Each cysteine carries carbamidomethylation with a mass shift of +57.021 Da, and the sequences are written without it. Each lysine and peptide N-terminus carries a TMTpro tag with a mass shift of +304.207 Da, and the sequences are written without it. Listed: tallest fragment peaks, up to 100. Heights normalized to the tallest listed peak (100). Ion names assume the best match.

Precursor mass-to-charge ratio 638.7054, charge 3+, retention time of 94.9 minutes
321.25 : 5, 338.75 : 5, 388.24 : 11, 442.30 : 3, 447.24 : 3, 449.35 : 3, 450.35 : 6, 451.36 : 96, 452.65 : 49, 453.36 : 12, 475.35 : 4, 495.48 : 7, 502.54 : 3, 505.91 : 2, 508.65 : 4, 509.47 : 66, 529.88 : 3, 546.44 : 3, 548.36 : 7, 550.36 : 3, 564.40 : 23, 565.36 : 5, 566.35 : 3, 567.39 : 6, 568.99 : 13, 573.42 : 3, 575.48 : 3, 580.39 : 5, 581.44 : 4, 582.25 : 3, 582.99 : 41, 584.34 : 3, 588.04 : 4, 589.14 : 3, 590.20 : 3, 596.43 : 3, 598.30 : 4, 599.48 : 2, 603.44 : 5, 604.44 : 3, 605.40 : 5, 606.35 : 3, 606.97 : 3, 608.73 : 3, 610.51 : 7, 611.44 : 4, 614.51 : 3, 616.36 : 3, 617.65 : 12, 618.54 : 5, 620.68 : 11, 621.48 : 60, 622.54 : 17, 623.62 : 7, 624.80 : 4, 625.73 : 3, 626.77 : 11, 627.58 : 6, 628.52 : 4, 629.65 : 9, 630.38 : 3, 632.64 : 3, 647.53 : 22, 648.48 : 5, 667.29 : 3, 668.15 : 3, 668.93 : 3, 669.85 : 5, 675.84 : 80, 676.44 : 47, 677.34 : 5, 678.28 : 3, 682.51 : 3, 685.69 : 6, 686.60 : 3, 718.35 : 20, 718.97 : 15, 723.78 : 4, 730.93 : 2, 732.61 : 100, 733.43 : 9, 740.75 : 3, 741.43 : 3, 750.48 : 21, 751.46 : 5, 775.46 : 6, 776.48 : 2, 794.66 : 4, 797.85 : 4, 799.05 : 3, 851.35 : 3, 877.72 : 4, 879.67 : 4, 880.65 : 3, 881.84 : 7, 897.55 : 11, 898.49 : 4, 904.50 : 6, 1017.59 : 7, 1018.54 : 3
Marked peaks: 388.24: b4++, 442.30: b1+, 451.36: y1+, 452.65: b5++, 509.47: b6++, 564.40: y2+, 565.36: y2+ M+1, 582.99: b7++, 605.40: b2+, 621.48: y3+, 622.54: y3+ M+1, 647.53: b8++, 675.84: b9++, 676.44: b3+, 677.34: b3+ M+1, 732.61: b10++, 750.48: y4+, 751.46: y4+ M+1, 775.46: b4+, 776.48: b4+ M+1, 897.55: y5+, 898.49: y5+ M+1, 904.50: b5+, 1017.59: b6+, 1018.54: b6+ M+1
ID: HYAVELFEGLK
Certainty: 99%
Modifications: only the fixed ones | Theoretical neutral mass: 1913.0908 Da | Explained intensity: 66% | Precursor neutral mass: 1913.094 Da | Peptide ends: one end was not made by the enzyme

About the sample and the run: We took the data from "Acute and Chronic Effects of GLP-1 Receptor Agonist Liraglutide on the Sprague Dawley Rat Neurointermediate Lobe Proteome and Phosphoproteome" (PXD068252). Species of origin: Rattus norvegicus. Sample details: material: neurointermediate lobe of pituitary; strain: Sprague Dawley; fraction: 12. The protein sample was treated with trypsin for digestion. Spectra were recorded on Orbitrap Fusion Lumos using CID fragmentation. Fragment m/z values are accurate only to about 0.5.